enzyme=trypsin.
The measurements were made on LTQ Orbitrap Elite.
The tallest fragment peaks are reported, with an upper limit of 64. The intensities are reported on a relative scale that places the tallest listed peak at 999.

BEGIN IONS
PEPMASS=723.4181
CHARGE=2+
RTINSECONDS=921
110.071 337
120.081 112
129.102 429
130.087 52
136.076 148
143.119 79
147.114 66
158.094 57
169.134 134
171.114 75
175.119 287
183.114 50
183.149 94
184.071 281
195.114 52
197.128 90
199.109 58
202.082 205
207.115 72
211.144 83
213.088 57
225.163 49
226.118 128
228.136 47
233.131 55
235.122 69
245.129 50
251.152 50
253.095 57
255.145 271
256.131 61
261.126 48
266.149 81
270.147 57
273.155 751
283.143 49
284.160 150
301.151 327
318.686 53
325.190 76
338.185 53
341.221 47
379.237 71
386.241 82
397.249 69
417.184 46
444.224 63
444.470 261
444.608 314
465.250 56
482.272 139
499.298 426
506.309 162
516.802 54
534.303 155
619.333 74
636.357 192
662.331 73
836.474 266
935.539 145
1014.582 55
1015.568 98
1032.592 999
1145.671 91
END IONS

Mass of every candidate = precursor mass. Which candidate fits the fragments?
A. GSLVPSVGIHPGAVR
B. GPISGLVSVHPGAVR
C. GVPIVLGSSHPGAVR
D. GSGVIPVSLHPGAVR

D: GSGVIPVSLHPGAVR. Matched b and y ions: 3 for A, 3 for B, 3 for C and 10 for D.

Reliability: firm
Peak assignments: 110.07 -> H immonium; 143.12 -> internal AV-CO; 158.09 -> y1-NH3; 169.13 -> internal PV-CO; 171.11 -> internal AV; 175.12 -> y1; 183.15 -> internal IP-CO; 184.07 -> b3-H2O; 197.13 -> internal PV; 202.08 -> b3; 211.14 -> internal IP; 226.12 -> internal PGA; 228.14 -> internal GAV; 251.15 -> internal LH; 266.15 -> internal PVS-H2O; 273.16 -> a4; 283.14 -> b4-H2O; 284.16 -> internal PVS; 301.15 -> b4; 325.19 -> internal PGAV; 338.19 -> internal SLH; 482.27 -> y5-NH3; 499.30 -> y5; 516.80 -> y10^2+; 534.30 -> internal PVSLH; 619.33 -> y6-NH3; 636.36 -> y6; 836.47 -> y8; 935.54 -> y9; 1014.58 -> y10-H2O; 1015.57 -> y10-NH3; 1032.59 -> y10; 1145.67 -> y11